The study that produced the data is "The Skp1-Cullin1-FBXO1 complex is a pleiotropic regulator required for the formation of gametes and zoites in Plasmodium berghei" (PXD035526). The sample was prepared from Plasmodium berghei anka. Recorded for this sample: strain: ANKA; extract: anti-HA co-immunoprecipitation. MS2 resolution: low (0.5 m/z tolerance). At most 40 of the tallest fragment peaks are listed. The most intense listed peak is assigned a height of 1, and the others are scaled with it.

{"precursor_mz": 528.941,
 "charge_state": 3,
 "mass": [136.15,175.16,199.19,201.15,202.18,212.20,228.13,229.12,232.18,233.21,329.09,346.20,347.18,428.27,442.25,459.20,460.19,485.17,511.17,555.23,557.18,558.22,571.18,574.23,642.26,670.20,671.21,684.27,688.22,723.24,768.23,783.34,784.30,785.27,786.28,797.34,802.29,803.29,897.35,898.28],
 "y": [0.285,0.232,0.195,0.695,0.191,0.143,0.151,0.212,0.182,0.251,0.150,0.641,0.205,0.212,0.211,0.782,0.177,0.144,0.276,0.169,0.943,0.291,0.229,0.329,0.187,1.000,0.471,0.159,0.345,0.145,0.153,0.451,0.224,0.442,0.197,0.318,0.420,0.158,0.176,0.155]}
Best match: N(+0.98)GRVEILNNDLGNR, probability 99%
Intensity explained: 62%
Bonds covered: 10 of 13
Source protein: Endoplasmic reticulum chaperone BIP (BIP, A0A509AJG0)
Residues: 47-60
Taxon: Plasmodium berghei
Precursor neutral mass: 1583.801 Da
Order taken from the database: N1-R3, G12-N13
Peak identities:
175.16,y1
329.09,b3
346.20,y3
428.27,b4
442.25,y4-NH3
459.20,y4
460.19,y4 isotope
555.23,b10-NH3++ or b10-H2O++
557.18,b5
558.22,b5 isotope
574.23,y5
642.26,a6
670.20,b6
671.21,b6 isotope
688.22,y6
783.34,b7
784.30,b7 isotope
802.29,y7
803.29,y7 isotope
897.35,b8 or y8-H2O